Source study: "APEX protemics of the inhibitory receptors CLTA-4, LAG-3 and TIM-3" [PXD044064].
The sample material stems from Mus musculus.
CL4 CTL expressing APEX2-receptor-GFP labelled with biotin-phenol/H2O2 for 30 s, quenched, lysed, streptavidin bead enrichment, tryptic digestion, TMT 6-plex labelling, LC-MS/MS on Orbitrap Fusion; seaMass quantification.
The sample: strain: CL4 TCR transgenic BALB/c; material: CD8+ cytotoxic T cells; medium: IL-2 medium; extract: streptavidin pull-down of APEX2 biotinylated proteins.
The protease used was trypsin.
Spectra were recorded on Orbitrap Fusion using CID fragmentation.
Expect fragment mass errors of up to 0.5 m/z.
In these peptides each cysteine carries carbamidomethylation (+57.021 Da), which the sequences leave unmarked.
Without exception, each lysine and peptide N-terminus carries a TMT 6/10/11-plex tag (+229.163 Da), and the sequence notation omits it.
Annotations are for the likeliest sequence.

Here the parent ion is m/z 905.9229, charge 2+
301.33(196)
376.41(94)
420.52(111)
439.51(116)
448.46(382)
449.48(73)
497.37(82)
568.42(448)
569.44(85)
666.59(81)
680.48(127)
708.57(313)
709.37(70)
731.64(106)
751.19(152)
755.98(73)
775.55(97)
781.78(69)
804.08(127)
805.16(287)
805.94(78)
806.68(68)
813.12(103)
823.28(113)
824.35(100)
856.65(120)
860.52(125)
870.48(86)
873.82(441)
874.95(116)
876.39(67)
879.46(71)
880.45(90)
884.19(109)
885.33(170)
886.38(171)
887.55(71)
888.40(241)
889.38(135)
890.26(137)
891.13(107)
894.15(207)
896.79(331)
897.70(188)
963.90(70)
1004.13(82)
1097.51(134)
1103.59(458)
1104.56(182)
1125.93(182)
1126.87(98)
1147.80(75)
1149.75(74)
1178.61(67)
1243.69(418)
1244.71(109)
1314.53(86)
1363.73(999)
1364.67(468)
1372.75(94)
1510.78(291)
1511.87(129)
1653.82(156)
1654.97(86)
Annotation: [(439.51, "y3 +YTR"), (568.42, "y4 +E"), (1103.59, "y8"), (1363.73, "y10 +PY"), (1510.78, "y11 +F"), (755.98, "y11++"), (301.33, "b1 +A"), (448.46, "b2 +F"), (708.57, "b4 +PY"), (1243.69, "b8"), (1372.75, "b9 +E"), (420.52, "a2"), (680.48, "a4"), (896.79, "precursor-H2O++"), (449.48, "b2 M+1"), (569.44, "y4 M+1"), (709.37, "b4 M+1"), (1104.56, "y8 M+1"), (1244.71, "b8 M+1"), (1364.67, "y10 M+1"), (1511.87, "y11 M+1")]
Rank 1: AFPYPCYDEYTR (prob. 0.98)
Molecular formula: C81[13C]4H116N17[15N]O24S; Calculated monoisotopic mass: 1809.8235 Da; Precursor error: +4.3 ppm; Explained intensity: 51%; Bonds covered: 5 of 11; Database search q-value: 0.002; Protein: Granzyme A (Gzma, P11032)